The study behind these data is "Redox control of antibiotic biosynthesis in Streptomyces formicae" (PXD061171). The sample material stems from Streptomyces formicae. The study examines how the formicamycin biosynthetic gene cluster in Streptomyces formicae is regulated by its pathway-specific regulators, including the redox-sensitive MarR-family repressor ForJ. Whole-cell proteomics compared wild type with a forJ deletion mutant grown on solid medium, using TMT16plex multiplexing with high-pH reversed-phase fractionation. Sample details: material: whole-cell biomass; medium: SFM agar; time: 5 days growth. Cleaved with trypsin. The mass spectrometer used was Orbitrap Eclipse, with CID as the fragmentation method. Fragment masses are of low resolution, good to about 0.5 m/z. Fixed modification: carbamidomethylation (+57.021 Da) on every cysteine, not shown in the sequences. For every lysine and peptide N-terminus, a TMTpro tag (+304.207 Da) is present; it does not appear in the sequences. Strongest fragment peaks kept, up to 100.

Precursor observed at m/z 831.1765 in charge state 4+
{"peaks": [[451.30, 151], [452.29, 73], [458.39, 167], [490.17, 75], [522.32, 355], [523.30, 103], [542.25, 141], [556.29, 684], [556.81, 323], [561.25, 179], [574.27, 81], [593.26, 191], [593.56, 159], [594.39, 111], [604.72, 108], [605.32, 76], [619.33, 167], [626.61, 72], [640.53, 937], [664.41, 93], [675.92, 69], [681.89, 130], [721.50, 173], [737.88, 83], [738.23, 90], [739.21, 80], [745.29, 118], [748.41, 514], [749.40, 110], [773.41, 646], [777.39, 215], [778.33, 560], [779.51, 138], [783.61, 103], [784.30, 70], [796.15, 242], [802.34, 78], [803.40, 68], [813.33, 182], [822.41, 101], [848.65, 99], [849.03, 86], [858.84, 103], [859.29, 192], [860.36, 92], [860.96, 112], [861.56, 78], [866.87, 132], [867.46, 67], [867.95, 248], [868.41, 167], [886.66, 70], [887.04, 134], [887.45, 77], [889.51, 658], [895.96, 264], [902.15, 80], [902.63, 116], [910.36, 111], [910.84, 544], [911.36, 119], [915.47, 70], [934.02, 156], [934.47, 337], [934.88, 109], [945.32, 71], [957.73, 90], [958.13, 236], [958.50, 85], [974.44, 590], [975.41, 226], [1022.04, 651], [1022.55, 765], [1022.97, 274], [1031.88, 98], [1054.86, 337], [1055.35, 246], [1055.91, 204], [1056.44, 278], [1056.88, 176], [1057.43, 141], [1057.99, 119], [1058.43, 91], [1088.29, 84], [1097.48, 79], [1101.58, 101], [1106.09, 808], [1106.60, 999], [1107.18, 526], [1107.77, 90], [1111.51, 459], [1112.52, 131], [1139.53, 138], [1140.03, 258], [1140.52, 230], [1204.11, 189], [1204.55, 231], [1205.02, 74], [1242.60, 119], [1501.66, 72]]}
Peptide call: GQEEPEHPAPTLELTAASDEHGGAAAK (99%)
Modifications: only the fixed ones
Molecular formula: C130[13C]14H227N35[15N]4O50
Calculated mass: 3320.6770 Da
Mass error: -0.0 ppm
Share of listed intensity explained: 40%
Bonds covered: 16 of 26
Source protein: Conserved membrane protein in copper uptake, YcnI (KY5_3980, A0A291QBQ3)
Location: 163-189
Organism: Streptomyces formicae
Measured neutral mass: 3320.677 Da
Marked peaks: 640.53: b9++; 1106.09: y20++; 556.29: b7++; 1022.04: y18++; 974.44: b6; 778.33: y6; 748.41: b4; 1111.51: b7; 522.32: y2; 934.47: b25+++; 1140.03: b19++; 796.15: b12++; 1204.55: b20++; 975.41: b6 M+1; 593.26: y3; 721.50: y5; 619.33: b3; 458.39: y7++; 451.30: y1; 779.51: y6 M+1; 866.87: y15++; 1112.52: b7 M+1; 745.29: y13++; 749.40: b4 M+1; 523.30: y2 M+1; 664.41: y4; 490.17: b2; 915.47: y7